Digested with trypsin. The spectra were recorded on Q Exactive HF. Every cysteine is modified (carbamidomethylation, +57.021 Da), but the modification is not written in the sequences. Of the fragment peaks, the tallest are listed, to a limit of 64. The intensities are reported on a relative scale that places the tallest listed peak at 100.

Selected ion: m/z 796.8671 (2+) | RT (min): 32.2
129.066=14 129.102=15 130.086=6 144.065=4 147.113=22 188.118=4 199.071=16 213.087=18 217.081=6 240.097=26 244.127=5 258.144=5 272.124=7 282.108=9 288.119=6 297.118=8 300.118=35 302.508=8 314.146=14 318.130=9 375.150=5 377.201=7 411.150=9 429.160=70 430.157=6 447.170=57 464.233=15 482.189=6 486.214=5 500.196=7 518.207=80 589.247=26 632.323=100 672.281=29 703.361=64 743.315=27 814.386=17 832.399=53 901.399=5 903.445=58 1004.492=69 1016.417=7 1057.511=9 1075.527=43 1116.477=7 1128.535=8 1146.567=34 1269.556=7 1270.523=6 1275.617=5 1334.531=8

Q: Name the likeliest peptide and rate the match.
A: (ac)-TSSEAATAEAPASTEK (99%)

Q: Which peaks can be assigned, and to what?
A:
y1-H2O	129.102
y1-NH3	130.086
b1	144.065
y1	147.113
SE-H2O internal	199.071
b2-H2O	213.087
SE internal	217.081
AAT internal	244.127
y2-H2O	258.144
EAA internal	272.124
SEA internal	288.119
b3-H2O	300.118
b3	318.130
SSEA internal	375.150
y3	377.201
b4-H2O	429.160
b4	447.170
y4	464.233
b5-H2O	500.196
b5	518.207
b6	589.247
y6	632.323
b7-H2O	672.281
y7	703.361
b8-H2O	743.315
y8-H2O	814.386
y8	832.399
y9	903.445
y10	1004.492
y11-H2O	1057.511
y11	1075.527
y12-H2O	1128.535
y12	1146.567
y13	1275.617

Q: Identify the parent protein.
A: PCI domain-containing protein (100115735, A0A7M7LV30), residues 2 to 17.